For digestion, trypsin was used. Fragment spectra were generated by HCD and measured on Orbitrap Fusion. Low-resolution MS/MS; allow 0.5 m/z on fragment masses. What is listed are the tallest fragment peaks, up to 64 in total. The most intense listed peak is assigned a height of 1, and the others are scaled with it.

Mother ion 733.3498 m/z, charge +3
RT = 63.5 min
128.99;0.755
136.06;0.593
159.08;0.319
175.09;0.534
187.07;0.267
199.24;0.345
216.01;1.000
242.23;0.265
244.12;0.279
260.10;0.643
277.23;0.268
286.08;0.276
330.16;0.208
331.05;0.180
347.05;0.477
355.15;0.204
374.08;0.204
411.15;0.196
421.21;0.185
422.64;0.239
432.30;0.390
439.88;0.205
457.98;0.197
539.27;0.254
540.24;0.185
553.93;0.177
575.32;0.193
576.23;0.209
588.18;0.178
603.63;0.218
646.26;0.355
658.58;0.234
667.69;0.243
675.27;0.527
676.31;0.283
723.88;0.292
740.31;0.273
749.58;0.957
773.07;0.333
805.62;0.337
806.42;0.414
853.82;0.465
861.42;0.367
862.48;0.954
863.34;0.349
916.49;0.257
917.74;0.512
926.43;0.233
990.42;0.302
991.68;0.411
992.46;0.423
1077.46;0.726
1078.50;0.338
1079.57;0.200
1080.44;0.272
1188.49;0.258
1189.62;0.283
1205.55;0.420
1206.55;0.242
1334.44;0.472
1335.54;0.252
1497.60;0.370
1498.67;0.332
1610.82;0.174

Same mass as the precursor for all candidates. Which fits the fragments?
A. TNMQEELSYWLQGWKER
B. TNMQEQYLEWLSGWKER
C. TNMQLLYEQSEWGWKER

Answer C: TNMQLLYEQSEWGWKER.

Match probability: 99%
Peaks accounted for:
mz,ion
216.01,b2
749.58,y11++
862.48,y13++
1077.46,y8
136.06,Y immonium
175.09,y1
675.27,y5
347.05,b3
1334.44,y10
992.46,y15++
1205.55,y9
432.30,y3
1497.60,y11
861.42,y6
1078.50,y8 13C
805.62,y12++
1498.67,y11 13C
159.08,W immonium
990.42,y7
676.31,y5 13C
286.08,y2-H2O
740.31,y11-H2O++
1188.49,y9-NH3
539.27,y8++
1335.54,y10 13C
667.69,y10++
1206.55,y9 13C
926.43,y14++
603.63,y9++
575.32,y13+++
588.18,b5
1610.82,y12